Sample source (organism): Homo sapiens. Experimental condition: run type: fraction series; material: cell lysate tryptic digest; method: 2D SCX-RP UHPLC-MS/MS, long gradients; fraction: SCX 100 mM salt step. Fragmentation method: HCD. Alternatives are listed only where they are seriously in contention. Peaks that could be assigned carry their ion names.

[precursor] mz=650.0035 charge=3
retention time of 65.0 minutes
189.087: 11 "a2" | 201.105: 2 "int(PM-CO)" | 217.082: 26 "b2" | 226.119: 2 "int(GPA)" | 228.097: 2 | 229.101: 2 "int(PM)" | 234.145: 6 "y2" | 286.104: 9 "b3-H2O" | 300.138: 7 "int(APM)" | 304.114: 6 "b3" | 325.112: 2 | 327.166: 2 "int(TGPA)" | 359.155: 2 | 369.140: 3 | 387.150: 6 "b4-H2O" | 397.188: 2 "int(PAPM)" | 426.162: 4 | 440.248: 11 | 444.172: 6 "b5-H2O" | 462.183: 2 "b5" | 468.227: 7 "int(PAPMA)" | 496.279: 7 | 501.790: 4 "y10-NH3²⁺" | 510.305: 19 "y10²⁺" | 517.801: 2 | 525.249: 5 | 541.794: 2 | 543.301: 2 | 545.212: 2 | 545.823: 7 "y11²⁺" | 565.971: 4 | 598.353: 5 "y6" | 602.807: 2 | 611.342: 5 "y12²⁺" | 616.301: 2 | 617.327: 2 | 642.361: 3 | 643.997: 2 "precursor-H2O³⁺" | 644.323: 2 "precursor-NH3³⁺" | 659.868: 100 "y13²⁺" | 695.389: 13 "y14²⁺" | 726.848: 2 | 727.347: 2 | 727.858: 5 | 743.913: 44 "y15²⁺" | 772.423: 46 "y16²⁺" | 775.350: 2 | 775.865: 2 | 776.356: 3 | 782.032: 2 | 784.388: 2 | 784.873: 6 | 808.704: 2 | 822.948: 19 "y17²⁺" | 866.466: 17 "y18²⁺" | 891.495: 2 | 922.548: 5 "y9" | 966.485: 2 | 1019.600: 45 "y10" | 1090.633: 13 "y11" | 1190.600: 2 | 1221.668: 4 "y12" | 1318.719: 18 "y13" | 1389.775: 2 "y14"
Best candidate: TN(deam)STGPAPMAPPRAPGPLSK
Reliability: secure, 99%
Formula: C84H138N24O27S | Mass error: +0.1 ppm | Share of listed intensity explained: 84% | Bonds covered: 12 of 19 | Source protein: Transcription intermediary factor 1-beta (TRIM28, Q13263) | Residues: 415-434 | Protein's organism: Homo sapiens | Order taken from the database: T1-N2, P12-A14, P15-L18, S19-K20